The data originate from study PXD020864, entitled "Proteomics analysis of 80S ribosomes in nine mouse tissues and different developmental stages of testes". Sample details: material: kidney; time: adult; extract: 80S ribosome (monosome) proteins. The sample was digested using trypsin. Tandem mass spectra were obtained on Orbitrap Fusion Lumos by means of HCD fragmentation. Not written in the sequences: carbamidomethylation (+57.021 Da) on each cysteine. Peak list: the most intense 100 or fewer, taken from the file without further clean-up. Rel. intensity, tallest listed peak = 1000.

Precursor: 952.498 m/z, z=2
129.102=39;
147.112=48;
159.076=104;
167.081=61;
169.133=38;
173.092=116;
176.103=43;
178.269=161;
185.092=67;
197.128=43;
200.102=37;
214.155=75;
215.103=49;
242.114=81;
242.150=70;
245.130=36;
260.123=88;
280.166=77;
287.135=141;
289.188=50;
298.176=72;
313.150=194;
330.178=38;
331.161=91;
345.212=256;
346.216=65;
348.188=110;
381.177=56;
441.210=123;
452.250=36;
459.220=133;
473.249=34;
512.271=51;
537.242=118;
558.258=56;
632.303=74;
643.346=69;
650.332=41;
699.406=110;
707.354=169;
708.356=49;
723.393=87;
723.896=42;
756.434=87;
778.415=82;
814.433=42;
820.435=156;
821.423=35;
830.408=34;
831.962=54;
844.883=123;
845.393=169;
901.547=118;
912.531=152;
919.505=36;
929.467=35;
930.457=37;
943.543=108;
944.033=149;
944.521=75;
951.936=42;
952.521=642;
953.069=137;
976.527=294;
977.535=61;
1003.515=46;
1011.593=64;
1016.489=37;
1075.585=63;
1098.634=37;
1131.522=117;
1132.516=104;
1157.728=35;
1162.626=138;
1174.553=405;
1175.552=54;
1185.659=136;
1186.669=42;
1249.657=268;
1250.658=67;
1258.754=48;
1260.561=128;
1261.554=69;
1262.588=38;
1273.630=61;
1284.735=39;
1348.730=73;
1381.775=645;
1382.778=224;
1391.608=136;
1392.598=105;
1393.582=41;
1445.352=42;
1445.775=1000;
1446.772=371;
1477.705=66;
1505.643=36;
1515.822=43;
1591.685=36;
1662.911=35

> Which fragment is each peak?
537.242 = y5, 650.332 = y6 +L, 707.354 = y7 +G, 820.435 = y8 +L, 919.505 = y9 +V, 976.527 = y10 +G, 1075.585 = y11 +V, 1162.626 = y12 +S, 1249.657 = y13 +S, 1348.730 = y14 +V, 1445.775 = y15 +P, 723.393 = y15++, 173.092 = b2 +TA, 260.123 = b3 +S, 331.161 = b4 +A, 459.220 = b5 +Q, 473.249 = y5-CH4SO, 756.434 = y8-CH4SO, 912.531 = y10-CH4SO, 1011.593 = y11-CH4SO, 1098.634 = y12-CH4SO, 1185.659 = y13-CH4SO, 1284.735 = y14-CH4SO, 1381.775 = y15-CH4SO, 778.415 = y16-H2O++, 814.433 = y17-NH3++, 242.114 = b3-H2O, 313.150 = b4-H2O, 441.210 = b5-H2O, 287.135 = int(SAQ), 708.356 = y7 isotope, 723.896 = y15++ isotope, 977.535 = y10 isotope, 1186.669 = y13-CH4SO isotope, 1250.658 = y13 isotope, 1382.778 = y15-CH4SO isotope, 1446.772 = y15 isotope

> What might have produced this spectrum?
  TASAQPVSSVGVLGLGTM(+15.99)GR: secure
Probable second peptide in the scan: VDPSLMEDSDDGPSLPTK, charge 2, m/z 951.93; its peaks: 147.112 = y1, 215.103 = b2, 345.212 = y3, 512.271 = b5, 699.406 = y7, 1016.489 = y10, 1131.522 = y11, 1260.561 = y12, 1391.608 = y13